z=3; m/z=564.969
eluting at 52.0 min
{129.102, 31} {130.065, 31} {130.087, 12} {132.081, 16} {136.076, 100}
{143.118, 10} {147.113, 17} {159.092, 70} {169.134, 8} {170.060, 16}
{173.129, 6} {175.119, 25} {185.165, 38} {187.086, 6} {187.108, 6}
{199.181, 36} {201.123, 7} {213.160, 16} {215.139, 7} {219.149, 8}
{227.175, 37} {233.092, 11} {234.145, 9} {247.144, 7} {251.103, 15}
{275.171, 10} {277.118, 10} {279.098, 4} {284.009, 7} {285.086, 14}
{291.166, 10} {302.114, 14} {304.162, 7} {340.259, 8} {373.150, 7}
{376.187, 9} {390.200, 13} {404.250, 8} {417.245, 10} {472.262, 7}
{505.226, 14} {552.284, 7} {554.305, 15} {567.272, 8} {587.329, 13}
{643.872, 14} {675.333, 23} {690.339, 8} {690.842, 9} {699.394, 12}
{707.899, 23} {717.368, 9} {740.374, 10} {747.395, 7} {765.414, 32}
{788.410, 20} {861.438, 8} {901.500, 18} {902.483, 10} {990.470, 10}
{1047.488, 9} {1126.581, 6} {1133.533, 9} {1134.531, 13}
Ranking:
* YN[Deamidated]QLLRIEEELGSK, probability 99%
Modified residues: deamidation on N2
Monoisotopic mass: 1691.8730 Da
Matched intensity: 29%
Bond coverage: 8 of 13
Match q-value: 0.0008
From protein: Alpha-enolase (ENO1, P06733)
Position in protein: 407-420
Organism: Homo sapiens
Ions assigned: 129.102: y1-H2O, 130.087: y1-NH3, 136.076: immonium Y, 147.113: y1, 234.145: y2, 251.103: a2, 279.098: b2, 291.166: y3, 404.250: y4, 587.329: y10 2+, 643.872: y11 2+, 707.899: y12 2+, 765.414: y13 2+

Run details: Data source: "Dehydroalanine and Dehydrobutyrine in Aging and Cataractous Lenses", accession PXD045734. The sample under study is from Homo sapiens. The study quantifies dehydroalanine and dehydrobutyrine modifications on human lens proteins as a function of donor age and age-related nuclear cataract. Lenses from donors of different age groups, with or without cataract, were dissected into regions and fractionated by solubility before label-free proteomics. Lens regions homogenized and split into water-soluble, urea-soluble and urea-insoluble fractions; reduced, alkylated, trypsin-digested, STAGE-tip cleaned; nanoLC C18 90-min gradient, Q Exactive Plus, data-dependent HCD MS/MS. Experimental condition: material: lens fiber cells; extract: urea-insoluble fraction; lens region: cortex. The digesting enzyme was trypsin. Fragmentation mode: HCD.